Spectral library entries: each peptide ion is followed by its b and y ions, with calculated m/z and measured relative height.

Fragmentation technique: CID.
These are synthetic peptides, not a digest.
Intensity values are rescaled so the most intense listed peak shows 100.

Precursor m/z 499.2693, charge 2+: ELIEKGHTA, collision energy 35
1. 807.436 | 39 = b7
2. 755.405 | 70 = y7
3. 642.321 | 57 = y6
4. 513.278 | 30 = y5
5. 485.261 | 61 = b4
6. 454.745 | 100 = b8^2+
7. 434.748 | 87 = y8^2+
8. 404.222 | 22 = b7^2+
9. 385.183 | 13 = y4
10. 378.206 | 48 = y7^2+
11. 356.218 | 9 = b3
12. 328.162 | 4 = y3
13. 321.664 | 4 = y6^2+
14. 257.143 | 4 = y5^2+
15. 243.134 | 57 = b2
16. 191.103 | 39 = y2

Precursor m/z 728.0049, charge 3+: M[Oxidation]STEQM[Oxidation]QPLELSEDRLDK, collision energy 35
1. 1314.690 | 1 = y11
2. 1207.497 | 1 = b10
3. 1104.553 | 3 = y9
4. 1078.454 | 1 = b9
5. 1018.451 | 30 = b17^2+
6. 975.511 | 51 = y8
7. 974.470 | 63 = y16^2+
8. 965.370 | 34 = b8
9. 960.938 | 4 = b16^2+
10. 923.946 | 100 = y15^2+
11. 904.396 | 3 = b15^2+
12. 868.318 | 7 = b7
13. 862.427 | 7 = y7
14. 859.425 | 55 = y14^2+
15. 795.396 | 61 = y13^2+
16. 775.394 | 4 = y6
17. 740.259 | 3 = b6
18. 721.878 | 3 = y12^2+
19. 657.849 | 57 = y11^2+
20. 646.352 | 10 = y5
21. 609.322 | 4 = y10^2+
22. 593.224 | 7 = b5
23. 552.780 | 6 = y9^2+
24. 531.325 | 12 = y4
25. 488.259 | 12 = y8^2+
26. 465.165 | 4 = b4
27. 431.717 | 7 = y7^2+
28. 388.201 | 3 = y6^2+
29. 336.122 | 3 = b3
30. 323.680 | 4 = y5^2+
31. 266.166 | 4 = y4^2+
32. 235.075 | 9 = b2

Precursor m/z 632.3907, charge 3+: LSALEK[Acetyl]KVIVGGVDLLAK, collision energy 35
1. 1024.640 | 19 = b9
2. 984.609 | 7 = y10
3. 911.556 | 20 = b8
4. 891.540 | 4 = y17^2+
5. 875.030 | 6 = b17^2+
6. 871.525 | 56 = y9
7. 848.024 | 8 = y16^2+
8. 839.511 | 12 = b16^2+
9. 812.488 | 10 = b7
10. 782.969 | 4 = b15^2+
11. 772.456 | 100 = y8
12. 755.964 | 7 = y14^2+
13. 726.427 | 4 = b14^2+
14. 715.435 | 40 = y7
15. 691.443 | 7 = y13^2+
16. 684.393 | 20 = b6
17. 668.914 | 4 = b13^2+
18. 658.413 | 8 = y6
19. 619.379 | 8 = b12^2+
20. 606.390 | 3 = y12^2+
21. 590.869 | 20 = b11^2+
22. 562.358 | 33 = b10^2+
23. 559.345 | 8 = y5
24. 542.342 | 2 = y11^2+
25. 514.287 | 4 = b5
26. 512.824 | 43 = b9^2+
27. 492.808 | 5 = y10^2+
28. 456.282 | 24 = b8^2+
29. 444.318 | 3 = y4
30. 436.266 | 16 = y9^2+
31. 406.747 | 1 = b7^2+
32. 386.732 | 1 = y8^2+
33. 385.245 | 2 = b4
34. 331.234 | 1 = y3
35. 272.160 | 1 = b3
36. 218.150 | 2 = y2

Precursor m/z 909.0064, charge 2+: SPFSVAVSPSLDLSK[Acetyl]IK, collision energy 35
1. 1670.900 | 3 = b16
2. 1632.921 | 1 = y15
3. 1557.816 | 1 = b15
4. 1485.852 | 2 = y14
5. 1398.820 | 3 = y13
6. 1387.710 | 2 = b14
7. 1300.678 | 8 = b13
8. 1299.752 | 38 = y12
9. 1228.715 | 32 = y11
10. 1187.594 | 2 = b12
11. 1129.646 | 100 = y10
12. 1072.567 | 2 = b11
13. 1042.614 | 85 = y9
14. 945.562 | 3 = y8
15. 872.451 | 2 = b9
16. 865.490 | 6 = y16^2+
17. 858.529 | 2 = y7
18. 835.954 | 2 = b16^2+
19. 779.412 | 2 = b15^2+
20. 775.398 | 18 = b8
21. 745.445 | 3 = y6
22. 743.430 | 3 = y14^2+
23. 688.366 | 24 = b7
24. 630.419 | 4 = y5
25. 589.298 | 12 = b6
26. 565.327 | 1 = y10^2+
27. 518.261 | 5 = b5
28. 517.334 | 2 = y4
29. 430.302 | 2 = y3
30. 419.193 | 1 = b4
31. 332.160 | 3 = b3

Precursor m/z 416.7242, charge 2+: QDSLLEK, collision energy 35
1. 589.356 | 30 = y5
2. 502.324 | 10 = y4
3. 389.239 | 100 = y3
4. 276.155 | 60 = y2

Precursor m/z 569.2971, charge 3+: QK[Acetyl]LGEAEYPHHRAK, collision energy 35
1. 798.399 | 3 = b7
2. 789.413 | 4 = y13^2+
3. 780.389 | 22 = b13^2+
4. 745.422 | 4 = y6
5. 704.360 | 96 = y12^2+
6. 648.369 | 100 = y5
7. 619.307 | 6 = y10^2+
8. 598.320 | 1 = b5
9. 554.786 | 30 = y9^2+
10. 519.267 | 6 = y8^2+
11. 511.310 | 4 = y4
12. 454.746 | 41 = y7^2+
13. 412.255 | 2 = b3
14. 374.251 | 2 = y3
15. 373.214 | 9 = y6^2+
16. 324.688 | 6 = y5^2+
17. 299.663 | 3 = b5^2+
18. 299.171 | 3 = b2

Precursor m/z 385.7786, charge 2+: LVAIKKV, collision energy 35
1. 657.466 | 5 = y6
2. 653.471 | 5 = b6
3. 558.397 | 100 = y5
4. 487.360 | 8 = y4
5. 397.281 | 1 = b4
6. 374.276 | 5 = y3
7. 329.237 | 9 = y6^2+
8. 327.239 | 3 = b6^2+
9. 284.197 | 5 = b3
10. 279.702 | 13 = y5^2+
11. 246.181 | 5 = y2
12. 213.160 | 29 = b2

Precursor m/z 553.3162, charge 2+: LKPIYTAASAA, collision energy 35
1. 1016.578 | 3 = b10
2. 945.540 | 21 = b9
3. 864.446 | 100 = y9
4. 858.508 | 23 = b8
5. 787.471 | 10 = b7
6. 716.434 | 10 = b6
7. 654.309 | 18 = y7
8. 615.386 | 15 = b5
9. 508.792 | 16 = b10^2+
10. 496.774 | 3 = y10^2+
11. 491.246 | 29 = y6
12. 473.274 | 8 = b9^2+
13. 452.323 | 11 = b4
14. 429.758 | 3 = b8^2+
15. 390.198 | 5 = y5
16. 339.239 | 4 = b3
17. 319.161 | 3 = y4
18. 248.124 | 5 = y3
19. 242.186 | 30 = b2
20. 161.092 | 2 = y2

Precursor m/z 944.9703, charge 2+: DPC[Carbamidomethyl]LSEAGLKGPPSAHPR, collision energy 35
1. 1617.769 | 3 = b16
2. 1516.823 | 1 = y15
3. 1403.739 | 2 = y14
4. 1316.707 | 1 = y13
5. 1187.664 | 5 = y12
6. 1128.535 | 3 = b11
7. 1116.627 | 4 = y11
8. 1059.606 | 1 = y10
9. 887.457 | 100 = y17^2+
10. 838.930 | 6 = y16^2+
11. 830.335 | 3 = b8
12. 818.427 | 20 = y8
13. 773.313 | 3 = b7
14. 761.405 | 10 = y7
15. 758.915 | 2 = y15^2+
16. 702.276 | 2 = b6
17. 658.857 | 1 = y13^2+
18. 594.336 | 1 = y12^2+
19. 486.202 | 1 = b4

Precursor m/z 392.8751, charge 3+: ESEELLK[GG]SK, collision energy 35
1. 701.335 | 2 = b6
2. 589.367 | 5 = y4
3. 588.251 | 6 = b5
4. 524.288 | 7 = y8^2+
5. 515.756 | 3 = b8^2+
6. 480.772 | 12 = y7^2+
7. 476.283 | 18 = y3
8. 475.167 | 7 = b4
9. 472.240 | 16 = b7^2+
10. 416.250 | 27 = y6^2+
11. 351.729 | 46 = y5^2+
12. 346.124 | 1 = b3
13. 295.187 | 97 = y4^2+
14. 238.645 | 100 = y3^2+
15. 234.145 | 51 = y2
16. 217.082 | 2 = b2
17. 147.113 | 8 = y1

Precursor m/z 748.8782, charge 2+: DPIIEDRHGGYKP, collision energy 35
1. 1253.591 | 1 = b11
2. 1058.501 | 1 = y9
3. 976.485 | 2 = b8
4. 929.459 | 2 = y8
5. 839.426 | 2 = b7
6. 814.432 | 6 = y7
7. 691.365 | 100 = y12^2+
8. 683.325 | 7 = b6
9. 642.838 | 5 = y11^2+
10. 627.299 | 7 = b11^2+
11. 586.296 | 1 = y10^2+
12. 568.298 | 3 = b5
13. 545.767 | 1 = b10^2+
14. 439.255 | 1 = b4
15. 326.171 | 2 = b3